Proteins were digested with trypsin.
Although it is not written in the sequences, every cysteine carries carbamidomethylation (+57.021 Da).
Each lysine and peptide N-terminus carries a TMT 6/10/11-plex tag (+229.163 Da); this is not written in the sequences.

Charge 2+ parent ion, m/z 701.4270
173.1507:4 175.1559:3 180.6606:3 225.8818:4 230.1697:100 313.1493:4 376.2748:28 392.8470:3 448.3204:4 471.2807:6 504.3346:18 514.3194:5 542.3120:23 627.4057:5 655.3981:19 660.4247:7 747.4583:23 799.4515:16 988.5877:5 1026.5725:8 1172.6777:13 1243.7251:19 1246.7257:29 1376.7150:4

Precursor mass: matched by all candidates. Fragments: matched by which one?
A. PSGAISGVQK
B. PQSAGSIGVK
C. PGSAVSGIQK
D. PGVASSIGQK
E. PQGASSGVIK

(A)

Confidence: almost certain
Fragment ions: tag ion 230.17, y(1) 376.27, b(3) 471.28, y(2) 504.33, a(4) 514.32, b(4) 542.31, a(5) 627.41, b(5) 655.40, y(4) 660.42, y(5) 747.46, b(7) 799.45, y(8) 988.59, b(9) 1026.57